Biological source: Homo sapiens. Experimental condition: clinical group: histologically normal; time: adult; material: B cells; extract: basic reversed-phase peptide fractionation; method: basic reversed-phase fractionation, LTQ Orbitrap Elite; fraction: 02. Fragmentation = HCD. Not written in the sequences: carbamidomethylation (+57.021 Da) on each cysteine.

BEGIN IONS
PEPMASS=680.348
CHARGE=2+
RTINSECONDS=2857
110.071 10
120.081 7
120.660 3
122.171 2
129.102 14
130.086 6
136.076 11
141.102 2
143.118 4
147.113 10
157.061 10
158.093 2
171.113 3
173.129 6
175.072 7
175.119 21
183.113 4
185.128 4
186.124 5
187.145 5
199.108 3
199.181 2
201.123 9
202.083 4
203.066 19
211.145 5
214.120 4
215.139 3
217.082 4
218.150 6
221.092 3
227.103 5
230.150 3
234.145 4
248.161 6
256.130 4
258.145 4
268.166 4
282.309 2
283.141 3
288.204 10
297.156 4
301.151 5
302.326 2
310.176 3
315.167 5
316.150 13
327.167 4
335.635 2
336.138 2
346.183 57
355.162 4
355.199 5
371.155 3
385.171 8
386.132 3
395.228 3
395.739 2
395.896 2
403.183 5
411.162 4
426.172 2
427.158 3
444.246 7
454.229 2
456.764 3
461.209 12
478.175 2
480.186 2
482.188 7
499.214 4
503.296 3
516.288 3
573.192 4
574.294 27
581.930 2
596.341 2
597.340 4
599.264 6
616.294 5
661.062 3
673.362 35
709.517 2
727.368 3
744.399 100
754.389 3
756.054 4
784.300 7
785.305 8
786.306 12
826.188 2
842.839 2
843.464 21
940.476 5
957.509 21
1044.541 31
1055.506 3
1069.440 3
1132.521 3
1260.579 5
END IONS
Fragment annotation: VA-CO internal = 143.12, y1-NH3 = 158.09, VA internal = 171.11, LS-CO internal = 173.13, a2 = 175.07, y1 = 175.12, LS-H2O internal = 183.11, NV-CO internal = 186.12, LS internal = 201.12, SN internal = 202.08, b2 = 203.07, NV internal = 214.12, SNV-H2O internal = 283.14, LSN-H2O internal = 297.16, SNV internal = 301.15, LSN internal = 315.17, b3 = 316.15, y3 = 346.18, b4-H2O = 385.17, b4 = 403.18, y4 = 461.21, b5-H2O = 499.21, y5 = 574.29, b6-NH3 = 599.26, b6 = 616.29, y6 = 673.36, y7-NH3 = 727.37, y7 = 744.40, y8 = 843.46, y9-NH3 = 940.48, y9 = 957.51, y10 = 1044.54
Candidate: SDLSNVAVIDGNR
Assignment confidence: confident, 99%
Also possible: none found
Formula: C55H94N18O22; Monoisotopic mass: 1358.6790 Da; Intensity explained: 61%; From protein: Elongator complex protein 1 (ELP1, O95163); Protein positions: 386-398; Protein's organism: Homo sapiens; Residues the ladder does not order: S1-D2, G11-N12